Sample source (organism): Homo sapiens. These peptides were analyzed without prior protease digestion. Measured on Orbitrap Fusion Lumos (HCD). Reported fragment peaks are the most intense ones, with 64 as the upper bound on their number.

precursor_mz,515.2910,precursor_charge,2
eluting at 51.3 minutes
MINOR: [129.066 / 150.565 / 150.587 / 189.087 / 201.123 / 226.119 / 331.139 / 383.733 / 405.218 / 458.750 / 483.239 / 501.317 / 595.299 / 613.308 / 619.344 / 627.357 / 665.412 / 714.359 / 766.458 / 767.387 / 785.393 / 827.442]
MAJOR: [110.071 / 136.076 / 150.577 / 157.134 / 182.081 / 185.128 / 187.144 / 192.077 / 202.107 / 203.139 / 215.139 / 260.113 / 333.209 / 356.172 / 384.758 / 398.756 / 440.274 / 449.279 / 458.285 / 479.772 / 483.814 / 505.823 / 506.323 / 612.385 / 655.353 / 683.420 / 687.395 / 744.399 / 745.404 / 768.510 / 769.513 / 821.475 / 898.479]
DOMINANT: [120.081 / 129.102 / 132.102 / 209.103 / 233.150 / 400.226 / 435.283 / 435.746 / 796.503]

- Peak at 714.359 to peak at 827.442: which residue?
  The peaks are 113.083 apart, matching leucine or isoleucine (L/I) with residue mass 113.084.

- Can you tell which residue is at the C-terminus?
  L/I, leucine or isoleucine.

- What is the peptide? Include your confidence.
  AHFKETLAL [99%]

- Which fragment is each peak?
  110.07 [H immonium], 120.08 [F immonium], 132.10 [y1], 185.13 [y2-H2O], 203.14 [y2], 209.10 [b2], 356.17 [b3], 405.22 [b7-H2O^2], 479.77 [y8^2], 595.30 [b5-H2O], 613.31 [b5], 714.36 [b6], 821.48 [y7], 827.44 [b7], 898.48 [b8]

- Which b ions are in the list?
  b2, b3, b5, b6, b7 and b8.

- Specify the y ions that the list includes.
  y1, y2, y7 and y8.

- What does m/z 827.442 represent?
  m/z 827.442, ion b7, the first 7 residues (AHFKETL), charge 1+.